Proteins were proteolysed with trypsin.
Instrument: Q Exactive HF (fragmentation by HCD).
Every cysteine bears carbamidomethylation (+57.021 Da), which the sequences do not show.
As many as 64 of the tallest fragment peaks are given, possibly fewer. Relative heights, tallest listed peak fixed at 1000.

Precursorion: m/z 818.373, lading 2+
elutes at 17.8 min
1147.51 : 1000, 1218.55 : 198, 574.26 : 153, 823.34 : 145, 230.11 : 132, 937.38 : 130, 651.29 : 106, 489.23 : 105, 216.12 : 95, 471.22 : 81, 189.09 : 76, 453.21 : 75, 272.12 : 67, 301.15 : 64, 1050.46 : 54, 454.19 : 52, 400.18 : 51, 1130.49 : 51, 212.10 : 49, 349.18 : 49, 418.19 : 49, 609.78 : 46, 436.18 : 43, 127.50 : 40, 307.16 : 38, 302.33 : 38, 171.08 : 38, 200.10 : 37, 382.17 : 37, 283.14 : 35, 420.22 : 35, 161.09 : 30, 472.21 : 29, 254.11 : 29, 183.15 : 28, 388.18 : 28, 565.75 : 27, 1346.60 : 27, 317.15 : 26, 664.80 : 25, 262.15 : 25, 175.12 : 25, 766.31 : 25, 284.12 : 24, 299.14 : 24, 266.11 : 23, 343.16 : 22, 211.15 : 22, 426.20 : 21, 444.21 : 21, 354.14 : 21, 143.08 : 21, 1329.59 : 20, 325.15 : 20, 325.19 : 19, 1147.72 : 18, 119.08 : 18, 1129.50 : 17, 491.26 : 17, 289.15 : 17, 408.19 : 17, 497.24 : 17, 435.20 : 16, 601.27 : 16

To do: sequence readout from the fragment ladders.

The precursor at m/z 818.373 with charge 2+ has a neutral mass of 1634.731 Da.

y series, C-terminal end first, starting from the mass of water plus a proton (19.018):
y1 175.12: +156.10 = R
y2 262.15: +87.03 = S
y3 349.18: +87.03 = S
y4 420.22: +71.04 = A
y5 491.26: +71.04 = A
y6 651.29: +160.03 = C(+57.02)
y7 766.31: +115.02 = D
y8 823.34: +57.03 = G
y9 937.38: +114.04 = N
y10 1050.46: +113.08 = L/I
y11 1147.51: +97.05 = P
y12 1218.55: +71.04 = A
y13 1346.60: +128.05 = Q
From the final y ion to the full peptide (MH+): 289.14 = an open gap

With a proton (1.007) as the starting point, the b ladder from the N-terminus reads:
b2 189.09: +188.08 = a gap, perhaps S + T
b4 418.19: +229.10 = a gap, perhaps Q + T
b5 489.23: +71.04 = A

The complement of y 1346.60 lies 101.06 from b 189.09: T

What the steps support is [188.08 Da]TQAPLNGDCAASSR; they leave the rest open. Each L may be isoleucine.

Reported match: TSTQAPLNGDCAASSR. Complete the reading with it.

188.08: TS, 188.080 by calculation
Whole peptide: calculated 1634.732 Da, measured 1634.731.

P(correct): 99%
Fragment ions: internal AA at 143.08 | a2 at 161.09 | b2-H2O at 171.08 | y1 at 175.12 | internal PL-CO at 183.15 | b2 at 189.09 | internal QA at 200.10 | internal PL at 211.15 | internal TQ-H2O at 212.10 | internal TQ at 230.11 | y2 at 262.15 | b3-H2O at 272.12 | internal TQA-H2O at 283.14 | internal STQ-H2O at 299.14 | internal TQA at 301.15 | internal STQ at 317.15 | internal PLN at 325.19 | y3 at 349.18 | internal STQA at 388.18 | b4-H2O at 400.18 | b4 at 418.19 | y4 at 420.22 | b5-H2O at 471.22 | b5 at 489.23 | y5 at 491.26 | y11-NH3 2+ at 565.75 | y11 2+ at 574.26 | y12-NH3 2+ at 601.27 | y12 2+ at 609.78 | y6 at 651.29 | y13-H2O 2+ at 664.80 | y7 at 766.31 | y8 at 823.34 | y9 at 937.38 | y10 at 1050.46 | y11-H2O at 1129.50 | y11-NH3 at 1130.49 | y11 at 1147.51 | y12 at 1218.55 | y13-NH3 at 1329.59 | y13 at 1346.60